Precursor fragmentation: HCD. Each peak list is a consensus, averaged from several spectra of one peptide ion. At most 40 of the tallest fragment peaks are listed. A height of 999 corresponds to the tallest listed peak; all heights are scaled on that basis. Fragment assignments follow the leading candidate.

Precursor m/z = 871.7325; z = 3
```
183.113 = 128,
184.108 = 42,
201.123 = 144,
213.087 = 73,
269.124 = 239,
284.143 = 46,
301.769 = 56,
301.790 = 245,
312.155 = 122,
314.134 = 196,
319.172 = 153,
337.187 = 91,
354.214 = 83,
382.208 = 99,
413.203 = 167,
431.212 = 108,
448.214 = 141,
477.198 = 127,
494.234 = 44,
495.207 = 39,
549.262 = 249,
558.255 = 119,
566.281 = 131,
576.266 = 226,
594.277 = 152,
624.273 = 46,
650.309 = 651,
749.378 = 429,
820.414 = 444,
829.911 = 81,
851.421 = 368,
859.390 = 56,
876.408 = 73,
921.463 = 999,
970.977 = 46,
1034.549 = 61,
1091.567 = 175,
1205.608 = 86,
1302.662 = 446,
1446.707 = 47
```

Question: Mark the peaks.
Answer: 319.172 y3, 448.214 y4, 549.262 y5, 650.309 y6, 749.378 y7, 820.414 y8, 921.463 y9, 1034.549 y10, 1091.567 y11, 1205.608 y12, 1302.662 y13, 201.123 b2, 431.212 b4, 594.277 b5, 876.408 b8, 183.113 b2-H2O, 312.155 b3-H2O, 413.203 b4-H2O, 576.266 b5-H2O, 566.281 a5, 269.124 PNG internal, 382.208 PNGI internal, 494.234 PANPN internal, 495.207 TETY internal

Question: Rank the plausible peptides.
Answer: VTETYPANPNGS(ph)PNGITAVTTESGR
Match probability: 99%

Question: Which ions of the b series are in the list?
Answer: b2, b4, b5 and b8.

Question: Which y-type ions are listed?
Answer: y3, y4, y5, y6, y7, y8, y9, y10, y11, y12 and y13.